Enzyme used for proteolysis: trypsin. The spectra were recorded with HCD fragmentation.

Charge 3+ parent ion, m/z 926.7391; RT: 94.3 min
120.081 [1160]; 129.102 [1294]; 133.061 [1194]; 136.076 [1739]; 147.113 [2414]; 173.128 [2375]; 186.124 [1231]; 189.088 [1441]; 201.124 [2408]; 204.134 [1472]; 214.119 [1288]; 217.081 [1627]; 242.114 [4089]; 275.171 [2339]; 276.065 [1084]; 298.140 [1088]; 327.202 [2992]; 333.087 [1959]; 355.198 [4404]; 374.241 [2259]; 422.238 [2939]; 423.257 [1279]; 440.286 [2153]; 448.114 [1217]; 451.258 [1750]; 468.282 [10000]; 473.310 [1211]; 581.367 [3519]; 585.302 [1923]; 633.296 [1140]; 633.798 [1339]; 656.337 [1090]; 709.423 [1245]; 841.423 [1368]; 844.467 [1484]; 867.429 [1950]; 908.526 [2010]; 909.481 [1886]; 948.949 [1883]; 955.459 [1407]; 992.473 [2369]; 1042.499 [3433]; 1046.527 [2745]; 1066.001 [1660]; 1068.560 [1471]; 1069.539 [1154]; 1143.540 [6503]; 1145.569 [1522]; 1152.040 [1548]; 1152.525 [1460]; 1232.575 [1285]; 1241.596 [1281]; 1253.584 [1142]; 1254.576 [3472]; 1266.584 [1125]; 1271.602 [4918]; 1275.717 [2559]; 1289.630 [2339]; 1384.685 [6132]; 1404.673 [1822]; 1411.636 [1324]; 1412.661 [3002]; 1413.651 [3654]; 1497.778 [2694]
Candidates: {"VTDC(+57.02)GDFSYTDLDGSVSDHQGLYVK": 0.90}
Modified residues: carbamidomethylation on C4; Chemical formula: C119H176N30O45S; Precursor mass error: -6.2 ppm; Matched intensity: 22%; Neutral mass: 2777.195 Da
Interpreted peaks: 120.081 = F immonium; 129.102 = y1-18; 136.076 = Y immonium; 147.113 = y1; 173.128 = a2; 201.124 = b2; 298.140 = b3-18; 333.087 = internal DC(+57.02)G; 448.114 = internal DC(+57.02)GD; 844.467 = y7; 867.429 = y16(2+); 948.949 = y17(2+); 992.473 = y18(2+); 1046.527 = y9; 1066.001 = y19(2+); 1152.040 = y21(2+); 1404.673 = y13